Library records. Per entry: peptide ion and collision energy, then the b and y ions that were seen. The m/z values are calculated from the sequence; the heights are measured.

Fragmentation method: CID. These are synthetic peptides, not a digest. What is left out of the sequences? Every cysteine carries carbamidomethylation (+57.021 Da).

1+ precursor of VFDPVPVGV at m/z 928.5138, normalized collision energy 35
371.229 : 100 "y(4)"
754.413 : 94 "b(7)"
558.292 : 79 "b(5)"
567.350 : 54 "y(6)"
811.435 : 30 "b(8)"
682.377 : 23 "y(7)"
459.224 : 7 "b(4)"
655.345 : 4 "b(6)"
362.171 : 3 "b(3)"
470.297 : 2 "y(5)"
829.445 : 1 "y(8)"

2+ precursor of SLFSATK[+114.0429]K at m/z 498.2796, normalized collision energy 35
398.222 : 100 "y(6)^2"
795.436 : 100 "y(6)"
648.367 : 78 "y(5)"
201.123 : 34 "b(2)"
490.298 : 34 "y(3)"
389.251 : 31 "y(2)"
561.336 : 30 "y(4)"
348.192 : 22 "b(3)"
849.446 : 11 "b(7)"
435.224 : 9 "b(4)"
454.764 : 8 "y(7)^2"
607.309 : 5 "b(6)"
147.113 : 4 "y(1)"
324.687 : 2 "y(5)^2"
425.227 : 2 "b(7)^2"
506.261 : 2 "b(5)"

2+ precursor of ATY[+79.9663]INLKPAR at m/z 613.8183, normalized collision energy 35
343.209 : 100 "y(3)"
471.304 : 89 "y(4)"
698.431 : 58 "y(6)"
756.333 : 54 "b(6)"
527.776 : 41 "y(8)^2"
578.300 : 32 "y(9)^2"
584.388 : 30 "y(5)"
811.515 : 29 "y(7)"
643.249 : 27 "b(5)"
529.206 : 26 "b(4)"
416.122 : 25 "b(3)"
884.428 : 11 "b(7)"
1054.545 : 11 "y(8)"
1052.518 : 7 "b(9)"
175.119 : 3 "y(1)"
246.156 : 3 "y(2)"
349.719 : 3 "y(6)^2"
442.717 : 3 "b(7)^2"
406.261 : 2 "y(7)^2"
173.092 : 1 "b(2)"
491.244 : 1 "b(8)^2"
526.762 : 1 "b(9)^2"
981.481 : 1 "b(8)"

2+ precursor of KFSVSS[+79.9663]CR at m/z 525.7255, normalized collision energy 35
335.150 : 100 "y(2)"
461.678 : 82 "y(7)^2"
922.349 : 71 "y(7)"
775.280 : 63 "y(6)"
462.271 : 53 "b(4)"
276.171 : 46 "b(2)"
363.203 : 33 "b(3)"
502.148 : 32 "y(3)"
589.180 : 31 "y(4)"
688.248 : 17 "y(5)"
175.119 : 15 "y(1)"
231.639 : 15 "b(4)^2"
549.303 : 10 "b(5)"
438.670 : 7 "b(7)^2"
716.302 : 6 "b(6)"
876.332 : 6 "b(7)"
275.155 : 5 "b(5)^2"
358.654 : 3 "b(6)^2"
388.144 : 3 "y(6)^2"
344.628 : 2 "y(5)^2"
295.094 : 1 "y(4)^2"

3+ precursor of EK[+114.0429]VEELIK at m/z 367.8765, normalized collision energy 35
502.324 : 100 "y(4)"
373.281 : 44 "y(3)"
260.197 : 43 "y(2)"
631.366 : 42 "y(5)"
147.113 : 40 "y(1)"
316.187 : 21 "y(5)^2"
251.665 : 9 "y(4)^2"
187.144 : 8 "y(3)^2"
372.188 : 6 "b(2)"
421.716 : 5 "b(6)^2"
486.790 : 5 "y(7)^2"
730.435 : 5 "y(6)"
236.132 : 4 "b(3)^2"
471.256 : 4 "b(3)"
186.598 : 3 "b(2)^2"
300.653 : 3 "b(4)^2"
478.258 : 3 "b(7)^2"
130.602 : 2 "y(2)^2"
600.299 : 2 "b(4)"
729.341 : 2 "b(5)"
842.425 : 2 "b(6)"

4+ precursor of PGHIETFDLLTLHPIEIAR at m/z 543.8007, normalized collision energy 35
525.309 : 100 "y(9)^2"
695.906 : 79 "y(12)^2"
581.851 : 73 "y(10)^2"
449.209 : 61 "b(8)^2"
505.751 : 44 "b(9)^2"
474.785 : 28 "y(8)^2"
638.393 : 27 "y(11)^2"
698.420 : 23 "y(6)"
897.410 : 22 "b(8)"
418.243 : 20 "y(7)^2"
534.267 : 16 "b(5)"
1010.494 : 16 "b(9)"
391.695 : 14 "b(7)^2"
349.713 : 13 "y(6)^2"
635.315 : 12 "b(6)"
819.964 : 12 "y(14)^2"
492.261 : 11 "b(13)^3"
267.637 : 9 "b(5)^2"
612.817 : 8 "b(11)^2"
318.161 : 7 "b(6)^2"
388.236 : 7 "y(10)^3"
405.224 : 7 "b(4)"
425.931 : 7 "y(11)^3"
562.293 : 7 "b(10)^2"
488.283 : 6 "y(4)"
513.296 : 6 "y(13)^3"
737.888 : 6 "b(13)^2"
769.440 : 6 "y(13)^2"
292.140 : 5 "b(3)"
782.383 : 5 "b(7)"
835.478 : 4 "y(7)"
359.240 : 3 "y(3)"
627.688 : 3 "y(16)^3"
643.016 : 3 "b(17)^3"
692.381 : 3 "y(18)^3"
941.028 : 3 "y(16)^2"
244.645 : 2 "y(4)^2"
350.542 : 2 "y(9)^3"
589.993 : 2 "y(15)^3"
601.367 : 2 "y(5)"
669.359 : 2 "b(12)^2"
884.486 : 2 "y(15)^2"
175.119 : 1 "y(1)"
246.156 : 1 "y(2)"
605.321 : 1 "b(16)^3"
786.414 : 1 "b(14)^2"

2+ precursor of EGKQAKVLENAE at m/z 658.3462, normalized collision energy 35
593.825 : 100 "y(11)^2"
575.267 : 93 "y(5)"
584.820 : 79 "b(11)^2"
983.552 : 69 "b(9)"
854.509 : 62 "b(8)"
565.314 : 59 "y(10)^2"
549.301 : 48 "b(10)^2"
873.468 : 48 "y(8)"
642.357 : 45 "b(6)"
802.430 : 45 "y(7)"
741.425 : 41 "b(7)"
1001.526 : 38 "y(9)"
333.140 : 24 "y(3)"
462.183 : 24 "y(4)"
674.336 : 24 "y(6)"
315.166 : 17 "b(3)"
427.758 : 17 "b(8)^2"
514.262 : 17 "b(5)"
443.225 : 14 "b(4)"
492.280 : 14 "b(9)^2"
219.098 : 10 "y(2)"
187.071 : 7 "b(2)"
1097.595 : 7 "b(10)"
501.267 : 3 "y(9)^2"
1129.621 : 3 "y(10)"

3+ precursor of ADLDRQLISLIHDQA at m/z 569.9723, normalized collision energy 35
809.931 : 100 "b(14)^2"
783.400 : 93 "y(7)"
463.259 : 85 "b(8)^2"
583.283 : 53 "y(5)"
406.717 : 43 "b(7)^2"
812.426 : 35 "b(7)"
761.423 : 24 "y(13)^2"
506.775 : 23 "b(9)^2"
696.367 : 19 "y(6)"
688.388 : 15 "b(12)^2"
896.484 : 15 "y(8)"
925.510 : 11 "b(8)"
392.203 : 9 "y(7)^2"
470.199 : 9 "y(4)"
619.859 : 9 "b(11)^2"
745.902 : 9 "b(13)^2"
704.881 : 8 "y(12)^2"
699.342 : 6 "b(6)"
1012.542 : 6 "b(9)"
818.936 : 4 "y(14)^2"
348.687 : 3 "y(6)^2"
505.287 : 3 "y(9)^2"
187.071 : 2 "b(2)"
300.155 : 2 "b(3)"
333.140 : 2 "y(3)"
350.175 : 2 "b(6)^2"
647.367 : 2 "y(11)^2"
415.182 : 1 "b(4)"